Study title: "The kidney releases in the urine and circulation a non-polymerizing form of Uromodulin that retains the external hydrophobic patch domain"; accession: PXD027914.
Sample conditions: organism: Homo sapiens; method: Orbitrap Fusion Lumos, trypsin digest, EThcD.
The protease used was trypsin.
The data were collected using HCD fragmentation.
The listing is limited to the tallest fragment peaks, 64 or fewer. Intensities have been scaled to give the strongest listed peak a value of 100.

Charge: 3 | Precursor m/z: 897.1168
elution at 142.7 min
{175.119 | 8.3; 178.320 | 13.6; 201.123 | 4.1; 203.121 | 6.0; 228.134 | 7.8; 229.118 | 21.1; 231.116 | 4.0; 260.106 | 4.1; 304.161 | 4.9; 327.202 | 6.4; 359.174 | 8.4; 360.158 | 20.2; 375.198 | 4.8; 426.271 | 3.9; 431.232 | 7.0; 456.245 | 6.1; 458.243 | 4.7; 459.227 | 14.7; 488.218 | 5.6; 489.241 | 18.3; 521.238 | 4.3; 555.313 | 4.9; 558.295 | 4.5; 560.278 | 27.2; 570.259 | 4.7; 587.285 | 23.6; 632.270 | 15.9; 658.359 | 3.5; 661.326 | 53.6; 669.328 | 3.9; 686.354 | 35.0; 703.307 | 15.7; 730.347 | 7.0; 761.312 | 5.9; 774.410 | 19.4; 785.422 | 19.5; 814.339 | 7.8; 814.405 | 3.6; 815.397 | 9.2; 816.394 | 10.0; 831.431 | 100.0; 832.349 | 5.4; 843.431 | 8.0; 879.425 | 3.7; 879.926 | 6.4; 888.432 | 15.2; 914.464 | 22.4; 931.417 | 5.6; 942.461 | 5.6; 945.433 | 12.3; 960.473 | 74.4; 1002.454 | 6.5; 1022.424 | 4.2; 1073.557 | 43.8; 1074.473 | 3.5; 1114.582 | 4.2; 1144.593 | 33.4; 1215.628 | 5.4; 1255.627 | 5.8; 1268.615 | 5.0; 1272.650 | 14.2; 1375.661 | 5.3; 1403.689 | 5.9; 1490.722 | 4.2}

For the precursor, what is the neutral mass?
Neutral mass: 2688.329 Da; formula: (m/z − 1.00728) × 3.

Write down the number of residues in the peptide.
25 residues long.

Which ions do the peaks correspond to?
- y(8), 831.431
- y(9), 960.473
- y(6), 661.326
- y(10), 1073.557
- b(6), 686.354
- y(11), 1144.593
- y(5), 560.278
- b(5), 587.285
- b(8), 914.464
- b(2), 229.118
- b(3), 360.158
- b(7), 785.422
- y(7), 774.410
- y(4), 489.241
- internal PSTSMQ, 632.270
- y(17)^2, 888.432
- b(4), 459.227
- y(12), 1272.650
- internal MVQ, 359.174
- y(1), 175.119
- internal VQ, 228.134
- a(4), 431.232
- y(17)-NH3^2, 879.926
- internal VQV, 327.202
- internal QVVE, 456.245
- internal MV-CO, 203.121
- y(13), 1403.689
- y(12)-NH3, 1255.627
- internal EMVQ, 488.218
- y(9)-H2O, 942.461
- b(12)-H2O, 1268.615
- y(2), 304.161
- y(3), 375.198
- internal MVQV, 458.243
- b(5)-NH3, 570.259
- y(14), 1490.722
- a(2), 201.123
- internal MQ, 260.106
- internal MV, 231.116
- internal VQVV, 426.271
- b(6)-NH3, 669.328
- y(17)-H2O^2, 879.425
- y(8)-NH3, 814.405
- a(6), 658.359

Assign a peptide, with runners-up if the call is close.
VEMVQVVEPSTSMQALEGLTANAER
Assignment confidence: 90%

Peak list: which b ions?
b2, b3, b4, b5, b6, b7 and b8.

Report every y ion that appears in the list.
y1, y2, y3, y4, y5, y6, y7, y8, y9, y10, y11, y12, y13, y14 and y17.

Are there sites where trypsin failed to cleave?
Zero missed sites.

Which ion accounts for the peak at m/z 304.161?
m/z 304.161 is labelled y(2), which refers to the last 2 residues (ER), charge 1+.